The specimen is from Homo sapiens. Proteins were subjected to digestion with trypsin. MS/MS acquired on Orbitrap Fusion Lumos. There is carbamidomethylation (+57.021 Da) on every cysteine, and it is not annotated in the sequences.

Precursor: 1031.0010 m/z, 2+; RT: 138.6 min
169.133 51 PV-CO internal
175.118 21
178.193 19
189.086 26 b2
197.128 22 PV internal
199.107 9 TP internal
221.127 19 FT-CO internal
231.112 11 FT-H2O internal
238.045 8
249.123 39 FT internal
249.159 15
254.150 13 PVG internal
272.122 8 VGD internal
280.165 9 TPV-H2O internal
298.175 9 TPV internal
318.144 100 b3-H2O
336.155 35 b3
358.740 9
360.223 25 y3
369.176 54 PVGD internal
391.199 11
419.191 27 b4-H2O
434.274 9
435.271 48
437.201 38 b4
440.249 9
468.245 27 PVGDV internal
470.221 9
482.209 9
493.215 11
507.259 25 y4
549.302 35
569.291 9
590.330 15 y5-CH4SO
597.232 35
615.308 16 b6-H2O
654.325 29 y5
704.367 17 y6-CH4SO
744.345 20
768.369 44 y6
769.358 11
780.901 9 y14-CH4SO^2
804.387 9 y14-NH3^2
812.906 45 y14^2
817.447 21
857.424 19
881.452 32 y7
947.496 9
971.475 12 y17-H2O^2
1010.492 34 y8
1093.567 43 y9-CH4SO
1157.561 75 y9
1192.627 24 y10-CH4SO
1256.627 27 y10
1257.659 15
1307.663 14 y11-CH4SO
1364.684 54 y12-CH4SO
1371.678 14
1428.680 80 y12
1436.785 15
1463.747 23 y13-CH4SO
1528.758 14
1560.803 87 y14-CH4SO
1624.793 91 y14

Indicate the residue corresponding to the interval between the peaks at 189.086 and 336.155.
Gap: 147.069 | Match: phenylalanine (F) | Residue mass: 147.068

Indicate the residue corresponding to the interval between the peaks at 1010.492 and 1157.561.
The residue mass of phenylalanine (F) is 147.068, which matches the gap of 147.069.

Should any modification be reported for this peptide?
Yes, namely oxidation on M15.

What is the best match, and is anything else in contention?
TSFTPVGDVFELNFM[Oxidation]NVK
Confidence: secure
Alternatives: none close

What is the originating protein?
Dolichyl-diphosphooligosaccharide--protein glycosyltransferase subunit 2 (RPN2, P04844), residues 323 to 340.

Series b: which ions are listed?
b2, b3 and b4.